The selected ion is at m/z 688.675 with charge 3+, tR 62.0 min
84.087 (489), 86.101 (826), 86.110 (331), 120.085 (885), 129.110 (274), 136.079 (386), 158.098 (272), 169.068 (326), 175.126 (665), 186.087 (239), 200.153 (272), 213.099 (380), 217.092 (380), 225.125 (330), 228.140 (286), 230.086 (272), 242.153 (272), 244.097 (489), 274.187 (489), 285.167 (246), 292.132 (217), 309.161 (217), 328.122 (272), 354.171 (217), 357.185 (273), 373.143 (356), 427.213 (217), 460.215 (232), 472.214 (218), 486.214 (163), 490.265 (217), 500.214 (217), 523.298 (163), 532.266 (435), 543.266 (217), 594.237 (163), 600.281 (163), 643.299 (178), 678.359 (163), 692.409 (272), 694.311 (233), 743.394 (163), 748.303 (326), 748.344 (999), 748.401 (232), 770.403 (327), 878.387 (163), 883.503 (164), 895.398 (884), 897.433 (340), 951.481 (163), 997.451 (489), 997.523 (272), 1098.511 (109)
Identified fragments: y1 +R (175.126); y2 +V (274.187); y4 +EE (532.266); y6 +SE (748.344); y7 +F (895.398); b5 (600.281); b6 2+ +L (357.185); b7 +G (770.403); b8 +L (883.503); b9 +N (997.523); y1-NH3 (158.098); y5-H2O (643.299); y7-NH3 (878.387); b5-NH3 2+ (292.132); b9-H2O 2+ (490.265); int. EDQL (486.214); immonium R (129.110)
What it could be:
1. KVEDQLGLNATFSEEEVR (confident, 99%)
Modifications: none | Chemical formula: C88H142N24O33 | Order not fixed by the main ion series: K1-Q5, A10-T11, S13-E14

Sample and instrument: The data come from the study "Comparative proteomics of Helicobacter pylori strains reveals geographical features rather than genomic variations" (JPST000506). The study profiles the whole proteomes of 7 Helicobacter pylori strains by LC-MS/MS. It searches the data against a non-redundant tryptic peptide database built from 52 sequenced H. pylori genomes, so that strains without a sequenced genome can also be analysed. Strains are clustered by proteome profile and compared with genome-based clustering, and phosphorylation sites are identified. Conditions of this sample: organism: Helicobacter pylori. Proteolysis: trypsin.